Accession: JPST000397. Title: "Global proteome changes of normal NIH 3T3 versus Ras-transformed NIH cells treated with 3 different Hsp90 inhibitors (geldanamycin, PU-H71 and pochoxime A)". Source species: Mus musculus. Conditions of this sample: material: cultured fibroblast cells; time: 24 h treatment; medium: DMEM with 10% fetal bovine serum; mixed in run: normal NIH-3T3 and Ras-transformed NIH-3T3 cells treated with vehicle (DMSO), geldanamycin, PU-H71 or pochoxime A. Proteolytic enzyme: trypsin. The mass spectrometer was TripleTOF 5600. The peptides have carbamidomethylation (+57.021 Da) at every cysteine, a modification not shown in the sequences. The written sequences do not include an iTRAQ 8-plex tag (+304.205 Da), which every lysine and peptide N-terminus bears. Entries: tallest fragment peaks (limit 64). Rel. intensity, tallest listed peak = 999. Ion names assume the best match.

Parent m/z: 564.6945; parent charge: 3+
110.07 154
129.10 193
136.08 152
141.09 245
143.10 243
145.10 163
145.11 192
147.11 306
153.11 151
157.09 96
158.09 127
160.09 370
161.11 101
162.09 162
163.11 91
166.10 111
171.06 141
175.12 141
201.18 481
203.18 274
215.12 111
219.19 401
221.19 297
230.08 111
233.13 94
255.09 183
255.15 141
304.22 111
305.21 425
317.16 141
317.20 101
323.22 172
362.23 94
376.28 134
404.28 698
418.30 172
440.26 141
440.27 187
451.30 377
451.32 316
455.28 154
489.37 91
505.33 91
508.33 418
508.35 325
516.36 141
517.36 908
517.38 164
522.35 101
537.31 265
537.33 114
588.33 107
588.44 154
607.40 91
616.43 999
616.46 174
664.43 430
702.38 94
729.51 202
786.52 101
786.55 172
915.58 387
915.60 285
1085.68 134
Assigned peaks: 451.32 is y1, 508.35 is y2, 607.40 is y3, 664.43 is y4, 404.28 is b1, 517.36 is b2, 616.43 is b3, 729.51 is b4, 786.55 is b5, 915.58 is b6, 1085.68 is b8, 376.28 is a1, 489.37 is a2, 588.44 is a3
Best hit: VLVIGELGVGK - almost certain
Modified residues: only the fixed ones | Residues whose order the peaks leave open: none